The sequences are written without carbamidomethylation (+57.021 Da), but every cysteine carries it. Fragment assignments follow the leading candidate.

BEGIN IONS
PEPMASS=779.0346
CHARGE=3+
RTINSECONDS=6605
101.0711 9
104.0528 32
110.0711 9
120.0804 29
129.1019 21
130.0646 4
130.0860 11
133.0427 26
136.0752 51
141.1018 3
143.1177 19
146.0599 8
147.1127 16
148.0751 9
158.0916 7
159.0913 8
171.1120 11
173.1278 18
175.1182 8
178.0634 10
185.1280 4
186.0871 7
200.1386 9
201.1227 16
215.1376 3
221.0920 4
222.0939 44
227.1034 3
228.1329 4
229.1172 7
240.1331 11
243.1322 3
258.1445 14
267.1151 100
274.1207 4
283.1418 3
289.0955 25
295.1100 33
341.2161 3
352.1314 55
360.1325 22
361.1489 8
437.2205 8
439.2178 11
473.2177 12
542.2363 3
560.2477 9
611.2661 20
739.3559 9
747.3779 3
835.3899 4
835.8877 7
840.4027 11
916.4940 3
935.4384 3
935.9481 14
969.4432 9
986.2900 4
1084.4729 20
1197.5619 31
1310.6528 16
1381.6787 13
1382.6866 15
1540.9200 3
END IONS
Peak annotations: 147.1127 = y1; 439.2178 = y3; 611.2661 = y5; 739.3559 = y6; 840.4027 = y7; 969.4432 = y8; 1084.4729 = y9; 1197.5619 = y10; 1310.6528 = y11; 1381.6787 = y12; 835.3899 = y14++; 935.4384 = y16++; 295.1100 = b2; 352.1314 = b3; 129.1019 = y1-H2O; 130.0860 = y1-NH3; 258.1445 = y2-H2O; 267.1151 = a2; 143.1177 = int GI-CO; 171.1120 = int GI; 173.1278 = int IS-CO; 185.1280 = int AI; 201.1227 = int IS; 221.0920 = int YG; 229.1172 = int LD; 274.1207 = int LC; 289.0955 = int CQ; 360.1325 = int CQA; 473.2177 = int LCQA; 101.0711 = imm(Q); 104.0528 = imm(M); 133.0427 = imm(C(cam)); 136.0752 = imm(Y); 835.8877 = y14++ 13C; 935.9481 = y16++ 13C; 1382.6866 = y12 13C
Sequences that fit:
* MYGISLCQAILDETKGDYEK isolated at M+1, 90%
Mods: only the fixed ones; Explained intensity: 75%; Backbone bonds with an ion: 14 of 19; Taxon: Homo sapiens; Measured neutral mass: 2334.082 Da (M+1 peak)

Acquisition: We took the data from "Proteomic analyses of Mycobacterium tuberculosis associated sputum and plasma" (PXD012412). The study's record names Mycobacterium tuberculosis and Homo sapiens. Proteins digested by filter-aided sample preparation (FASP) with trypsin; shotgun LC-MS/MS on an Ultimate 3000 nano-LC coupled to a Q Exactive mass spectrometer, data-dependent acquisition. Recorded for this sample: extract: FASP tryptic digest. The protease used was trypsin. MS/MS on Q Exactive, fragmentation by HCD.